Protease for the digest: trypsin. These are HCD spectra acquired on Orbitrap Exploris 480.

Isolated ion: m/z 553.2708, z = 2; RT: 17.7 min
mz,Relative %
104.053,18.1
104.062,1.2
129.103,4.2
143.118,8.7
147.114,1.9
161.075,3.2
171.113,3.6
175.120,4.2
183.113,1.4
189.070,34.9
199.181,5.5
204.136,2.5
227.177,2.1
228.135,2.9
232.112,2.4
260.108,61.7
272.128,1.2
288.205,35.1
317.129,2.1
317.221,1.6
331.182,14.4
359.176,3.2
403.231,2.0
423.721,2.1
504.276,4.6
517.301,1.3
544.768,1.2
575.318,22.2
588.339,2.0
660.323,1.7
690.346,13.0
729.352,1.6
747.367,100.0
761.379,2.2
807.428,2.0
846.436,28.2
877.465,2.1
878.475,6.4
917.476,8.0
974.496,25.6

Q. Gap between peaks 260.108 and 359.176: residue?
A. The difference is 99.068, which corresponds to valine (V), residue mass 99.068.

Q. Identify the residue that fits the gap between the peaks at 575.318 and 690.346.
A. Delta = 115.028; match: aspartate (D) (residue mass 115.027).

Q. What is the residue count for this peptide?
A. The peptide is 11 residues long.

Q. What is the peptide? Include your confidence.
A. MGAVGDATDIR
Estimated probability: 99%

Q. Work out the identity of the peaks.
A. 175.120 y1 | 288.205 y2 | 403.231 y3 | 504.276 y4 | 575.318 y5 | 690.346 y6 | 747.367 y7 | 846.436 y8 | 423.721 y8 2+ | 917.476 y9 | 974.496 y10 | 189.070 b2 | 260.108 b3 | 359.176 b4 | 729.352 y7-H2O | 161.075 a2 | 232.112 a3 | 331.182 a4 | 143.118 internal-AV-CO | 171.113 internal-AV | 228.135 internal-GAV | 272.128 internal-VGD | 104.053 imm M

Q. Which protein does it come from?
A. Polyisoprenoid-binding protein (C3Y92_03155, A0A4P6HGM1, Solidesulfovibrio carbinolicus), residues 217 to 227.

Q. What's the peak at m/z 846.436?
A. The peak at m/z 846.436 is the ion y8, which here means the last 8 residues (VGDATDIR), charge 1+.

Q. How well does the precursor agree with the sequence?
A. The calculated m/z is 553.2690, so the error is +3.3 ppm.

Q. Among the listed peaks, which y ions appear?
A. y1, y2, y3, y4, y5, y6, y7, y8, y9 and y10.